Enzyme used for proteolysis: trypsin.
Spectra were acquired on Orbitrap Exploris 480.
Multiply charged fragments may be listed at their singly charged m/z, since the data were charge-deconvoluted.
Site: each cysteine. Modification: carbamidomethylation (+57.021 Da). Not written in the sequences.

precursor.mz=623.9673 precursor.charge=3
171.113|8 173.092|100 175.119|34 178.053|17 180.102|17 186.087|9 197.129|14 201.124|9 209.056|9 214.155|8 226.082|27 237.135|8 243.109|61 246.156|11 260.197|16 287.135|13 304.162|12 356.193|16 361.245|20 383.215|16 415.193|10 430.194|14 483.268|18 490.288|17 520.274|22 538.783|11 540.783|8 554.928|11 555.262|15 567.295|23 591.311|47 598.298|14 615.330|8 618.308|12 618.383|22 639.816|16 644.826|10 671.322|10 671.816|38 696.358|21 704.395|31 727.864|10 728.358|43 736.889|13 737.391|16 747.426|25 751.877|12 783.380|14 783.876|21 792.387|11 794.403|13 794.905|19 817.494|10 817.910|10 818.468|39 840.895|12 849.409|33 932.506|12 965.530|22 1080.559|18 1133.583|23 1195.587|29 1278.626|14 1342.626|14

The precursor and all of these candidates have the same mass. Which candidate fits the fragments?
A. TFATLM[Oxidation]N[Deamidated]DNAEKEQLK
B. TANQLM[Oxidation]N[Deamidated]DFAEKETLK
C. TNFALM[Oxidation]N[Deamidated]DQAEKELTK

Pick B, TANQLM[Oxidation]N[Deamidated]DFAEKETLK. The b and y ion matches total 1 for A, 20 for B and 5 for C.

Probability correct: 0.99
Assigned peaks: b2 173.092, NQ internal 243.109, y12++ 728.358, y7 818.468, y11++ 671.816, y14++ 849.409, y10 1195.587, y6 747.426, y8 965.530, y5 618.383, y13-NH3++ 783.876, y12-CH4SO++ 696.358, y3 361.245, y8++ 483.268, y9 1080.559, y4 490.288, y2 260.197, y11-CH4SO++ 639.816, NQL internal 356.193, y10++ 598.298, y13-H2O++ 783.380, y11 1342.626, y11-CH4SO 1278.626, b3 287.135, y14-NH3++ 840.895, y13++ 792.387, b4 415.193, AN internal 186.087, y9++ 540.783, y4-NH3++ 237.135